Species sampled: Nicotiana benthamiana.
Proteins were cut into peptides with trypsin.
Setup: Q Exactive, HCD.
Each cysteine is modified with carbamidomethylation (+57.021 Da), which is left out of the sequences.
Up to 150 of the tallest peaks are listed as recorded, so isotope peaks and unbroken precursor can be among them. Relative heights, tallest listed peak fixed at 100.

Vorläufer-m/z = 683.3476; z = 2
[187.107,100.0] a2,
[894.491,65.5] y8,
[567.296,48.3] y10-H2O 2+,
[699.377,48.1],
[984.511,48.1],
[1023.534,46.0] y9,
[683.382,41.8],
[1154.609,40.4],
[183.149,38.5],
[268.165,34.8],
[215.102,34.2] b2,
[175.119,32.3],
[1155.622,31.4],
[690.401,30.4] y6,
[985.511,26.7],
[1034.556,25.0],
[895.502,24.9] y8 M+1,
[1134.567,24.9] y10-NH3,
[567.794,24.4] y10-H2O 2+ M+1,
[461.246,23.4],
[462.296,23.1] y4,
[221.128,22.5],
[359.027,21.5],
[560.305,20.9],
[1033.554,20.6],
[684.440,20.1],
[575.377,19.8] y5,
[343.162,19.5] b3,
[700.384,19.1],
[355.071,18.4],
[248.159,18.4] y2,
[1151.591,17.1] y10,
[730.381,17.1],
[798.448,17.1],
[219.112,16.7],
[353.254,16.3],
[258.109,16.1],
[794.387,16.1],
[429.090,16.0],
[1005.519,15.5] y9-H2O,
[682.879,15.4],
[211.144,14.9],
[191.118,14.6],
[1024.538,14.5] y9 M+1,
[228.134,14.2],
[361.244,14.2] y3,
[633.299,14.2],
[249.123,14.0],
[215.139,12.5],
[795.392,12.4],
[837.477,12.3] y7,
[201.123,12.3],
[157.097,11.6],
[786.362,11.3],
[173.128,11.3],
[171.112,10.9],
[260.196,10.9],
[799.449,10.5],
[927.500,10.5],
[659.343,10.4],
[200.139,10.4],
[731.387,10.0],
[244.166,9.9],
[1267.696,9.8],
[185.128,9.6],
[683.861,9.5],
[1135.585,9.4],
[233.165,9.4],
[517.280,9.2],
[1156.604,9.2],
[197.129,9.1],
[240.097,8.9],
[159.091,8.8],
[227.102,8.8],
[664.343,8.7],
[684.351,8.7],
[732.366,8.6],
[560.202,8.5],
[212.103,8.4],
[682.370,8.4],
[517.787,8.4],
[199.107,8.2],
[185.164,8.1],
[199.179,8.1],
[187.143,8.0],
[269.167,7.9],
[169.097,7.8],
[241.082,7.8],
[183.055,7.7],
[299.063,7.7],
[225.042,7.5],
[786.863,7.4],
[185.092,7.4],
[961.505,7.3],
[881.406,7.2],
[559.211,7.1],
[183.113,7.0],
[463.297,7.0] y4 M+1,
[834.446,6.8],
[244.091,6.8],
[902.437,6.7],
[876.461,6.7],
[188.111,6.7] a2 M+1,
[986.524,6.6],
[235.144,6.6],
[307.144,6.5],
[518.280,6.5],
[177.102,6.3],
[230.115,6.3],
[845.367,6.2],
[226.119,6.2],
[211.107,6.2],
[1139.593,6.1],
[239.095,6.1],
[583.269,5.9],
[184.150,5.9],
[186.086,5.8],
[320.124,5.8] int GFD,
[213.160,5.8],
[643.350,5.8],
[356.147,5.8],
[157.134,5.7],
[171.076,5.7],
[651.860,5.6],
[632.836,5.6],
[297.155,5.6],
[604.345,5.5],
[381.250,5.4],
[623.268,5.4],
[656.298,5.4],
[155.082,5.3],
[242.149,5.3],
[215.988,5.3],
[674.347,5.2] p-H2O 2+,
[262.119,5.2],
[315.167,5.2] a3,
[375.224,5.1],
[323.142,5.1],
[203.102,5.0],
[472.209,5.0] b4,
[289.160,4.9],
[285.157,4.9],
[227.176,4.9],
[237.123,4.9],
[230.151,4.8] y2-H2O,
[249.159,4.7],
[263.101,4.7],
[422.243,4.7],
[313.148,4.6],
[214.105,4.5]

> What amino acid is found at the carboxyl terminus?
K (lysine).

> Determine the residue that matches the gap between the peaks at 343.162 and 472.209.
Delta = 129.047; match: glutamate (E) (residue mass 129.043).

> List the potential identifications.
DVQEGFDITLTK (99%)

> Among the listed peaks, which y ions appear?
y2, y3, y4, y5, y6, y7, y8, y9 and y10.

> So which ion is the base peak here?
You are looking at a2 at m/z 187.107, which corresponds to the first 2 residues (DV), charge 1+, minus CO.